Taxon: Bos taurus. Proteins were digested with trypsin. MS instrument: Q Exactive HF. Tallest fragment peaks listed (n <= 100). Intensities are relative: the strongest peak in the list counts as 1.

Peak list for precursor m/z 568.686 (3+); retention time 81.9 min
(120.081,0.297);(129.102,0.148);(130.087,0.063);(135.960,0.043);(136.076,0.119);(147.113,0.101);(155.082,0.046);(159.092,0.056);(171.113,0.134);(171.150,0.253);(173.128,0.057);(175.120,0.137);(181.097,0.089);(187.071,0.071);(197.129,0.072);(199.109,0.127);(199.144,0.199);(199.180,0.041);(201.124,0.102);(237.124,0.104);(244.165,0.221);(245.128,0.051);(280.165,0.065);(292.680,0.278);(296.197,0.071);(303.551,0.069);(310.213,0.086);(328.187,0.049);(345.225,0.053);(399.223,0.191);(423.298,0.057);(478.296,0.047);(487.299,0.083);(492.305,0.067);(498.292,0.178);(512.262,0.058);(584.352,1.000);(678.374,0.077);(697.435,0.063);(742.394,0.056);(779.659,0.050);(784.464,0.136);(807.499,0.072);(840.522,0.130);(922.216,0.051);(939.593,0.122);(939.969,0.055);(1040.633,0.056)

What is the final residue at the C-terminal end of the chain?
R = arginine.

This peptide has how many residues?
Its length is 17 residues.

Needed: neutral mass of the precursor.
1703.036 Da, calculated as (m/z − 1.00728) × 3.

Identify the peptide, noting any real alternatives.
1. VVEAVPVLLSIPGLAAR, probability 99%

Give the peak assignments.
155.082 = int. PG; 171.113 = int. AV; 171.150 = a2; 173.128 = int. LS-28; 175.120 = y1; 197.129 = int. VP; 199.144 = b2; 201.124 = int. LS; 292.680 = y6(2+); 296.197 = int. VPV; 310.213 = int. PVL; 328.187 = b3; 399.223 = b4; 423.298 = int. PVLL; 487.299 = y5; 498.292 = b5; 584.352 = y6; 697.435 = y7; 784.464 = y8; 807.499 = b8

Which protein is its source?
Cytochrome P450 2D14 (CYP2D14, Q01361), residues 226 to 242.

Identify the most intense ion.
Ion y6 is the peak at m/z 584.352: the last 6 residues (PGLAAR), charge 1+.

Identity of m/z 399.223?
m/z 399.223 corresponds to b4, i.e. the first 4 residues (VVEA), charge 1+.

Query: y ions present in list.
y1, y5, y6, y7 and y8.